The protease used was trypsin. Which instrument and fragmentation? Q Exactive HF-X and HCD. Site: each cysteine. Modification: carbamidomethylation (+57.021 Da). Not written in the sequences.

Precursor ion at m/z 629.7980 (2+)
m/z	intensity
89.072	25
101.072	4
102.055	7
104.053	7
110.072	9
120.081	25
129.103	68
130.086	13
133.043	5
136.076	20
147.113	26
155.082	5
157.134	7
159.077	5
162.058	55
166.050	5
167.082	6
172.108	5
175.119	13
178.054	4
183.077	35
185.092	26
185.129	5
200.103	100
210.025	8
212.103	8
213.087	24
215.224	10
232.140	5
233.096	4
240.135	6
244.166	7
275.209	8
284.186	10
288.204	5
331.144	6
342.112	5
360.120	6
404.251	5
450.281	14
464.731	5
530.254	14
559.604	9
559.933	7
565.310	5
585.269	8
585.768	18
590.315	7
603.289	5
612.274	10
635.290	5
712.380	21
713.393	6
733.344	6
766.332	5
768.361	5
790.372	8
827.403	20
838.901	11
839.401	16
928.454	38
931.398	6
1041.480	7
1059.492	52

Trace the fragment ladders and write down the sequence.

Taking the precursor at m/z 629.7980 with its charge of 2+, we get a neutral mass of 1257.581 Da.

From a start of water plus a proton (19.018), the y ions read from the C-terminal end:
y1 147.113: +128.095 = K
y3 450.281: +303.168 = maybe F + R; order not shown
y4 565.310: +115.029 = D
y5 712.380: +147.070 = F
y6 827.403: +115.023 = D
y7 928.454: +101.051 = T
y8 1059.492: +131.038 = M
Delta mass, final y ion to intact peptide (MH+): 199.10 = maybe A + Q; order not shown

From a start of one proton (1.007), the b ions read from the N-terminal end:
b2 200.103: +199.096 = maybe A + Q; order not shown
b3 331.144: +131.041 = M

Result: <gap 199.096>MTDFD<gap 303.168>K, incomplete where a mass is shown.

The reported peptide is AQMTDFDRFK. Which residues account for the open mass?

199.096 Da is AQ, whose residues add up to 199.096.
303.168 Da is RF, whose residues add up to 303.170.
The peptide's calculated mass is 1257.581 Da.

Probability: 0.99
Fragment ions:
  147.113 y1
  450.281 y3
  565.310 y4
  712.380 y5
  827.403 y6
  928.454 y7
  464.731 y7++
  1059.492 y8
  530.254 y8++
  200.103 b2
  331.144 b3
  129.103 y1-H2O
  130.086 y1-NH3
  1041.480 y8-H2O
  585.269 y9-H2O++
  585.768 y9-NH3++
  183.077 b2-NH3
  172.108 a2
  233.096 internal MT
  101.072 Imm-Q
  104.053 Imm-M
  120.081 Imm-F